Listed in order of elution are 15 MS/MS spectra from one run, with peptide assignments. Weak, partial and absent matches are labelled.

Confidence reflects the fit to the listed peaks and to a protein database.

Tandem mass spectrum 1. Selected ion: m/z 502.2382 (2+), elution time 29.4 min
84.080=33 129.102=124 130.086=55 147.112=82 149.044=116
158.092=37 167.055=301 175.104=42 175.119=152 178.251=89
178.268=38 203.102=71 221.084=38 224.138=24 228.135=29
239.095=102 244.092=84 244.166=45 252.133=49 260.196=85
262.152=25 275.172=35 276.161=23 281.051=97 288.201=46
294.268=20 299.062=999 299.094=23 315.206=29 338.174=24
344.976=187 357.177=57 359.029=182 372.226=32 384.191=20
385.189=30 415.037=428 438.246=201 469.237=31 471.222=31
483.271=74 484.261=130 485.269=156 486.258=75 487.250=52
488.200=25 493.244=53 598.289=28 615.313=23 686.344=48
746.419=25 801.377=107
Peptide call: TTDAQN(deam)GPAK
P(correct): 90%
Chemical formula: C40H66N12O18
Explained intensity: 14%
Neutral mass: 1002.462 Da
Peak labels:
* 84.080 = imm. K-NH3
* 129.102 = y1-H2O+
* 130.086 = y1-NH3+
* 147.112 = y1+
* 203.102 = b2+
* 315.206 = y3+
* 372.226 = y4+
* 487.250 = y5+
* 598.289 = y6-NH3+
* 615.313 = y6+
* 686.344 = y7+
* 801.377 = y8+

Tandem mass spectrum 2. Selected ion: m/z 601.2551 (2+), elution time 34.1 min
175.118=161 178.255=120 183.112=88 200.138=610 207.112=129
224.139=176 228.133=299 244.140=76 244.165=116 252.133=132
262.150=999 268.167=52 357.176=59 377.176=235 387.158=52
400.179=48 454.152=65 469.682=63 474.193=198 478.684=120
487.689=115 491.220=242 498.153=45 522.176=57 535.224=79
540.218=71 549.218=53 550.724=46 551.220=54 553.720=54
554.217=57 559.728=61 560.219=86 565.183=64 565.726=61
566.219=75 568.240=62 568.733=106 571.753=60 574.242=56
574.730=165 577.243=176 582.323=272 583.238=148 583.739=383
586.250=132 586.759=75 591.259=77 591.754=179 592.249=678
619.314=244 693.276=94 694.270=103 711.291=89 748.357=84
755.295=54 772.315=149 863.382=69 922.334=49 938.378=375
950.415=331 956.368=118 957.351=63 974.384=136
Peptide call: NLSDEKNDSR with an aluminium ion in place of three protons (+23.958 Da); the site is not settled
P(correct): 90%
Neutral mass: 1200.496 Da
Peak labels:
* 175.118 = y1+
* 200.138 = a2+
* 228.133 = b2+
* 244.140 = y2-H2O+
* 262.150 = y2+
* 377.176 = y3+
* 454.152 = b4+
* 474.193 = y4-NH3+
* 478.684 = y8-H2O++
* 487.689 = y8++
* 491.220 = y4+
* 535.224 = y9-H2O++
* 565.183 = b5-H2O+
* 592.249 = p-H2O++
* 619.314 = y5+
* 693.276 = b6-H2O+
* 694.270 = b6-NH3+
* 711.291 = b6+
* 748.357 = y6+
* 922.334 = b8-H2O+
* 956.368 = y8-H2O+
* 957.351 = y8-NH3+
* 974.384 = y8+

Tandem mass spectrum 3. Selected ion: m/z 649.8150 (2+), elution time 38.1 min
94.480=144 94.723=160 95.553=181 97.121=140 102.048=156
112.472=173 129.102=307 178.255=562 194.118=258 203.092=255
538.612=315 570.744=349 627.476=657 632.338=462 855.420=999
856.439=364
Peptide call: unassigned
Neutral mass: 1297.615 Da

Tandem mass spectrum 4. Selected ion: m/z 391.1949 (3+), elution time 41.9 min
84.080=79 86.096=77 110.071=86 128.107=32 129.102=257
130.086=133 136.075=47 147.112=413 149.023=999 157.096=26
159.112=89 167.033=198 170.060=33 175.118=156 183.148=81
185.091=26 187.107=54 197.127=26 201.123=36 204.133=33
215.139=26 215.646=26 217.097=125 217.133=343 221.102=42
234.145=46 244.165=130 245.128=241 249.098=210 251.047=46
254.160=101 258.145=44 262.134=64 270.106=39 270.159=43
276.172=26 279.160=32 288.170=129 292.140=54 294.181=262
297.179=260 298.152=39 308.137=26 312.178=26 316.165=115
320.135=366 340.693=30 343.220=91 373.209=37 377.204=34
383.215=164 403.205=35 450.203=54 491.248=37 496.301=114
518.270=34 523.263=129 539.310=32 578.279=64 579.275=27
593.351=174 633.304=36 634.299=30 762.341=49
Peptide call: PRPGDASNTEK
P(correct): 90%
Chemical formula: C47H78N16O19
Explained intensity: 20%
Neutral mass: 1170.563 Da
Peak labels:
* 84.080 = imm. K-NH3
* 129.102 = y1-H2O+
* 130.086 = y1-NH3+
* 147.112 = y1+
* 254.160 = b2+
* 258.145 = y2-H2O+
* 262.134 = b5++
* 377.204 = y3+
* 491.248 = y4+
* 523.263 = b5+
* 578.279 = y5+

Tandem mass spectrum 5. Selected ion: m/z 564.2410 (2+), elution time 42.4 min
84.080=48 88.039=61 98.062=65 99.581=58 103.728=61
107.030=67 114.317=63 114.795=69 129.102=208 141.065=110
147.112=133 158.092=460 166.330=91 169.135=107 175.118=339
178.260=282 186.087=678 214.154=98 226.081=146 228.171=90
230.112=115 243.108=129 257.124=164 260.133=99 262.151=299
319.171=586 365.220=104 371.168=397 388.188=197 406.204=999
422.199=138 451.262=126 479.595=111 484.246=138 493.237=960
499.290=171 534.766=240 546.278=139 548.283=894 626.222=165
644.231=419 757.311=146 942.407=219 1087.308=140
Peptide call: NAGQIC[+47.9847]SSGSR
P(correct): 40%
Neutral mass: 1126.467 Da
Peak labels:
* 158.092 = a2+
* 175.118 = y1+
* 186.087 = b2+
* 226.081 = b3-NH3+
* 243.108 = b3+
* 257.124 = int. AGQ
* 262.151 = y2+
* 319.171 = y3+
* 371.168 = b4+
* 388.188 = y4-H2O+
* 406.204 = y4+
* 484.246 = b5+
* 493.237 = y5+
* 626.222 = y6-H2O+
* 644.231 = y6+
* 757.311 = y7+
* 942.407 = y9+

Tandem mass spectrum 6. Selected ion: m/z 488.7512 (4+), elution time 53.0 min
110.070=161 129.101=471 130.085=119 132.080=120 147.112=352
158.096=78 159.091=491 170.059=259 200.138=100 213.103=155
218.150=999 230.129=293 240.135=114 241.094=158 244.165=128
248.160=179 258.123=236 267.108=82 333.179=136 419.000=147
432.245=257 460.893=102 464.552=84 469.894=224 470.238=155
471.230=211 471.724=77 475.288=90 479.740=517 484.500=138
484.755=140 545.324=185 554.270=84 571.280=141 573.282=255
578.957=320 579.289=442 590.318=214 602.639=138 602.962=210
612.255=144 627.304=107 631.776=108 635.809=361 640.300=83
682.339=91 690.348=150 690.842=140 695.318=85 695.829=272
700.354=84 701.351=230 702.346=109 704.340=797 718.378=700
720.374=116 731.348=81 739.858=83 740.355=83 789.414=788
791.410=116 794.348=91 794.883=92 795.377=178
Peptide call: KQEQDQIRN(deam)EHIVDAK
P(correct): 60%
Other candidates: KQEQ(deam)DQIRNEHIVDAK, 10%; KQEQDQ(deam)IRNEHIVDAK, 10%; KQ(deam)EQDQIRNEHIVDAK, 5%
The doubt is over which residue is modified.
Neutral mass: 1950.976 Da
Peak labels (first sequence):
* 110.070 = imm. H
* 130.085 = y1-NH3+
* 147.112 = y1+
* 200.138 = y2-H2O+
* 218.150 = y2+
* 240.135 = b2-NH3+
* 333.179 = y3+
* 432.245 = y4+
* 469.894 = b11+++
* 484.500 = p-NH3++++
* 484.755 = p-NH3++++ isotope
* 545.324 = y5+
* 571.280 = b9++
* 578.957 = b14+++
* 579.289 = b14+++ isotope
* 602.639 = b15+++
* 612.255 = b5-NH3+
* 627.304 = b10-NH3++
* 635.809 = b10++
* 695.318 = b11-H2O++
* 695.829 = b11-NH3++
* 704.340 = b11++

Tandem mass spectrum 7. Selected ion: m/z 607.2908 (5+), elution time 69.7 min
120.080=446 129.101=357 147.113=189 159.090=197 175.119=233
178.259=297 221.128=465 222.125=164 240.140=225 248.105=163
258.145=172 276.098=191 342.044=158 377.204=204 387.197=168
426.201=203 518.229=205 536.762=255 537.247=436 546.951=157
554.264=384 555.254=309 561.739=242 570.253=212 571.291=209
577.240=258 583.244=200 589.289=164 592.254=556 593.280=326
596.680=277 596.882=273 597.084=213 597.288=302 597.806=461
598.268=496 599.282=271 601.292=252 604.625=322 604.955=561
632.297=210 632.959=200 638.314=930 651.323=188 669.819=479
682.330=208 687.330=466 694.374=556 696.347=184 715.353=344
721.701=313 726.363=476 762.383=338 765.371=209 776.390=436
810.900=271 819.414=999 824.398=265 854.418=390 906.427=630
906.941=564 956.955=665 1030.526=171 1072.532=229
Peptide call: EKWQQGNTFTC[+71.0371]SVLHEGLHNHHTEK with an M+1 precursor
P(correct): 90%
Neutral mass: 3031.418 Da (M+1 peak)
Peak labels:
* 120.080 = imm. F
* 129.101 = y1-H2O+
* 147.113 = y1+
* 159.090 = imm. W
* 258.145 = b2+
* 377.204 = y3+
* 536.762 = y9++
* 554.264 = b4-H2O+
* 555.254 = b4-NH3+
* 601.292 = y10++
* 604.625 = y15+++
* 604.955 = y15+++ isotope
* 638.314 = y16+++
* 651.323 = y5+
* 669.819 = y11++
* 682.330 = b5-H2O+
* 687.330 = y17+++
* 726.363 = y12++
* 765.371 = y6+
* 810.900 = y14-NH3++
* 819.414 = y14++
* 906.427 = y15++
* 906.941 = b15-H2O++
* 956.955 = y16++
* 1072.532 = y9+

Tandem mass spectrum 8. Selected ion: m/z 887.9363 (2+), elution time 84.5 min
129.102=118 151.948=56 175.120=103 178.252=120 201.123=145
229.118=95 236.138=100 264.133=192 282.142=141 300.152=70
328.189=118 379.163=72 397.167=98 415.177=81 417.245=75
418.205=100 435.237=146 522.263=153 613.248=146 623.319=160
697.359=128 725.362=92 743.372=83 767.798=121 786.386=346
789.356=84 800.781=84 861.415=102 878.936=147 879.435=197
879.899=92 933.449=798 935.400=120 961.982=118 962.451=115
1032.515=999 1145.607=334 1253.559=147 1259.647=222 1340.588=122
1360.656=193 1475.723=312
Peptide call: EK(ac)DTNIVFYTSPYR
P(correct): 45%
Other candidates: (ac)-EKDTNIVFYTSPYR, 45%
The doubt is over which residue is modified.
Neutral mass: 1773.858 Da
Peak labels (first sequence):
* 175.120 = y1+
* 282.142 = b2-H2O+
* 300.152 = b2+
* 397.167 = b3-H2O+
* 415.177 = b3+
* 418.205 = y3-NH3+
* 435.237 = y3+
* 522.263 = y4+
* 613.248 = b5-NH3+
* 623.319 = y5+
* 743.372 = b6+
* 786.386 = y6+
* 878.936 = p-H2O++
* 879.435 = p-NH3++
* 933.449 = y7+
* 1032.515 = y8+
* 1145.607 = y9+
* 1259.647 = y10+
* 1475.723 = y12+

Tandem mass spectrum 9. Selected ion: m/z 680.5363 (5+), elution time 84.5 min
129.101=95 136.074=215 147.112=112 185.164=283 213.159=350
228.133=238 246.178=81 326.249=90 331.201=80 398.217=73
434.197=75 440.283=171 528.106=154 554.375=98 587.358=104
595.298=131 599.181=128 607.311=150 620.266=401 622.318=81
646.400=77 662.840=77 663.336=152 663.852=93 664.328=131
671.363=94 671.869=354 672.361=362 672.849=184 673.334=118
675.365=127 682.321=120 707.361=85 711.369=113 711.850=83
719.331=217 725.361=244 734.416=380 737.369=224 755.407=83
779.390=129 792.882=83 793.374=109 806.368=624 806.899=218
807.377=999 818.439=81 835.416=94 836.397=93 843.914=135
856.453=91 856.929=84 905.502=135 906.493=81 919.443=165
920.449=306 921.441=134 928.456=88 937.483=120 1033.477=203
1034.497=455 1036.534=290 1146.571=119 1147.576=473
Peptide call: FLHITDIHPDPYYVEGSSIDAVC[+71.0371]HTGKPSK with an M+1 precursor
P(correct): 90%
Neutral mass: 3397.645 Da (M+1 peak)
Peak labels:
* 129.101 = y1-H2O+
* 136.074 = imm. Y
* 147.112 = y1+
* 331.201 = y3+
* 398.217 = b3+
* 595.298 = b10++
* 607.311 = y11++
* 663.852 = y12++
* 707.361 = y13++
* 725.361 = b12++
* 779.390 = y15++
* 806.899 = b13++
* 843.914 = y16++
* 928.456 = y8+

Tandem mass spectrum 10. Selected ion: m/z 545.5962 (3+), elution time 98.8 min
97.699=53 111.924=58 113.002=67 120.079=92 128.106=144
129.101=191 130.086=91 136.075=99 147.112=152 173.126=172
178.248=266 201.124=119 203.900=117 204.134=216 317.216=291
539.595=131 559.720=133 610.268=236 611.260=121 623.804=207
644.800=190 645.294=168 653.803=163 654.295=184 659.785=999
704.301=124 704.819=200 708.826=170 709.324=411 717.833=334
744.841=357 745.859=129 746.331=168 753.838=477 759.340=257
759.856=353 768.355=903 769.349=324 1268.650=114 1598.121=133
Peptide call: VTQYFGLLNEDLGK + a calcium ion in place of two protons (+37.947 Da) (site open)
P(correct): 40%
Neutral mass: 1633.767 Da
Peak labels:
* 120.079 = imm. F
* 129.101 = y1-H2O+
* 130.086 = y1-NH3+
* 136.075 = imm. Y
* 147.112 = y1+
* 173.126 = a2+
* 201.124 = b2+
* 204.134 = y2+
* 317.216 = y3+
* 539.595 = p-H2O+++
* 644.800 = y11-H2O++
* 645.294 = y11-NH3++
* 653.803 = y11++
* 708.826 = y12-H2O++
* 709.324 = y12-NH3++
* 717.833 = y12++
* 759.340 = y13-H2O++
* 768.355 = y13++

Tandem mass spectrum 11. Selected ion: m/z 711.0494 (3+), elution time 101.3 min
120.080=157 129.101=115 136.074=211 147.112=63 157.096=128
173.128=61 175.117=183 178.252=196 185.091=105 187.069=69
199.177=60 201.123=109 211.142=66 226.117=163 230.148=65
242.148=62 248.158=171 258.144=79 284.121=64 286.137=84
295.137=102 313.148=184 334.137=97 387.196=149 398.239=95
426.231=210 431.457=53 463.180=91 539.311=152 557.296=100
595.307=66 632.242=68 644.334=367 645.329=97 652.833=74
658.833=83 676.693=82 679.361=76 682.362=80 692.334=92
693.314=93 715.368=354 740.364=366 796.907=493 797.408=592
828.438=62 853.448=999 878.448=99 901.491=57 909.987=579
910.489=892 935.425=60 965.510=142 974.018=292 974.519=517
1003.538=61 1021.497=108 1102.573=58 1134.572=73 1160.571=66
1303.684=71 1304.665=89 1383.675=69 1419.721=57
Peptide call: no confident match
Neutral mass: 2130.126 Da

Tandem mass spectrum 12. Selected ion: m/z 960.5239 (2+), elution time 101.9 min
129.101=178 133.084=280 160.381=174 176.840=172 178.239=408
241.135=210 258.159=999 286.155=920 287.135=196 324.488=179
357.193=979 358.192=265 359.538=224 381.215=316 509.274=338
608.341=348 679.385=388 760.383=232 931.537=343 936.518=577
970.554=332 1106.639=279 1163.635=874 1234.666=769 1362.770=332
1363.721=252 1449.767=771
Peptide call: KNNIHNTITFLELAYK with an M+1 precursor
P(correct): 40%
Neutral mass: 1919.033 Da (M+1 peak)
Peak labels:
* 129.101 = y1-H2O+
* 357.193 = b3+
* 381.215 = y3+
* 1449.767 = y12+

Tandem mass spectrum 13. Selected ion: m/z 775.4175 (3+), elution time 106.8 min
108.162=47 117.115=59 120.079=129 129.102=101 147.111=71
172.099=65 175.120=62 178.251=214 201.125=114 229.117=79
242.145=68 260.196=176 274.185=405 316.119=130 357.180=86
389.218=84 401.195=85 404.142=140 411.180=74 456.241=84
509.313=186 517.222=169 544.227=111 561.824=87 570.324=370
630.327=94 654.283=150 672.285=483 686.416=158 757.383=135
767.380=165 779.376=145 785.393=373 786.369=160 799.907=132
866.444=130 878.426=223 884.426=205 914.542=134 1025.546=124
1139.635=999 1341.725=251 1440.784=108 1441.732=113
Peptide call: (ac)-ESGIDGALVVTTPQEVALLDVR
P(correct): 85%
Chemical formula: C101H170N26O36
Explained intensity: 54%
Neutral mass: 2323.231 Da
Peak labels:
* 175.120 = y1+
* 201.125 = int. VT
* 229.117 = int. ID
* 274.185 = y2+
* 316.119 = b3+
* 389.218 = y3+
* 411.180 = b4-H2O+
* 544.227 = b5+
* 570.324 = y10++
* 654.283 = b7-H2O+
* 672.285 = b7+
* 686.416 = y6+
* 884.426 = b9+
* 914.542 = y8+
* 1025.546 = y9-NH3+
* 1139.635 = y10+
* 1341.725 = y12+
* 1440.784 = y13+

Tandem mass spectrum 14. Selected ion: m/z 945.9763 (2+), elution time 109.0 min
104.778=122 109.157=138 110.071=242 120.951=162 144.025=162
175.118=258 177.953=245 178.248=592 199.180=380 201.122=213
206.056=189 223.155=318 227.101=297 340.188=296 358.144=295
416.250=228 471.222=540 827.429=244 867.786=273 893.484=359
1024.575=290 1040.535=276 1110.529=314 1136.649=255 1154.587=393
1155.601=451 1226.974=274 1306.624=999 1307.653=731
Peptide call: none found
Neutral mass: 1889.938 Da

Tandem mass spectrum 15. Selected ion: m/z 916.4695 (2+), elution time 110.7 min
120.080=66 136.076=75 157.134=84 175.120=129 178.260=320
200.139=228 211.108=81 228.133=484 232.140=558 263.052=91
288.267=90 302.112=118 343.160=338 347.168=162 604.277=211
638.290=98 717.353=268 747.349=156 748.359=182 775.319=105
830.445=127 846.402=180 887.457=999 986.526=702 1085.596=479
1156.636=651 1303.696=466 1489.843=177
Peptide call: NLDWFAVVGILQEN(deam)GR
P(correct): 99%
Chemical formula: C83H126N22O25
Explained intensity: 84%
Neutral mass: 1830.924 Da
Peak labels:
* 120.080 = imm. F
* 175.120 = y1+
* 200.139 = a2+
* 211.108 = b2-NH3+
* 228.133 = b2+
* 232.140 = y2+
* 302.112 = int. DW
* 343.160 = b3+
* 347.168 = y3+
* 604.277 = y5+
* 717.353 = y6+
* 747.349 = b6+
* 830.445 = y7+
* 846.402 = b7+
* 887.457 = y8+
* 986.526 = y9+
* 1085.596 = y10+
* 1156.636 = y11+
* 1303.696 = y12+

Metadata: Sample conditions: organism: Saccharomyces cerevisiae. Protein cleavage by trypsin. MS/MS fragmentation: HCD.